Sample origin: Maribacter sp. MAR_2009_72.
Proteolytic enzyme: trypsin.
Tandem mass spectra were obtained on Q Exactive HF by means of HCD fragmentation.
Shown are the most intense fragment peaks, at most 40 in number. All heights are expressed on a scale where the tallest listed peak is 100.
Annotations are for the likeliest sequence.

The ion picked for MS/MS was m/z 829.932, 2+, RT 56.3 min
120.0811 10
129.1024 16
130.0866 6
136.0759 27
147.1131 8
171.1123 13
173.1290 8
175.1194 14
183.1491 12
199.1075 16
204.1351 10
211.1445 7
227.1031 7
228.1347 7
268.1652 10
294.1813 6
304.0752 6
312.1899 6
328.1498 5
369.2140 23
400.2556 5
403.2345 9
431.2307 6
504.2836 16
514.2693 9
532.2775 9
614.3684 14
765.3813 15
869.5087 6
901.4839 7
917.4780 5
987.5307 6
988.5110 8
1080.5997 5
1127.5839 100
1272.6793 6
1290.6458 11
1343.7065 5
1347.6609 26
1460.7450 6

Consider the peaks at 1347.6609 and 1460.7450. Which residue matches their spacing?
The residue matching the gap of 113.0841 is leucine or isoleucine (L/I), residue mass 113.0841.

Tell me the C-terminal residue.
Residue: arginine (R).

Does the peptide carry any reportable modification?
No, nothing to report.

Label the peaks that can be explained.
175.1194: y1, 614.3684: y5, 901.4839: y7, 1127.5839: y9, 1290.6458: y10, 1347.6609: y11, 1460.7450: y12, 199.1075: b2, 312.1899: b3, 369.2140: b4, 532.2775: b5, 294.1813: b3-18, 514.2693: b5-18, 171.1123: a2, 504.2836: a5, 183.1491: internal PI-28, 211.1445: internal PI, 227.1031: internal PE, 268.1652: internal PIG, 328.1498: internal PET, 431.2307: internal PIGY, 136.0759: imm Y

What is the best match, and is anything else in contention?
TPIGYPETWPQTLR (prob. 0.99)

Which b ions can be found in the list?
b2, b3, b4 and b5.

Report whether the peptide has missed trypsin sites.
Zero.

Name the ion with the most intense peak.
m/z 1127.5839 corresponds to y9, i.e. the last 9 residues (PETWPQTLR), charge 1+.

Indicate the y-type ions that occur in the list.
y1, y5, y7, y9, y10, y11 and y12.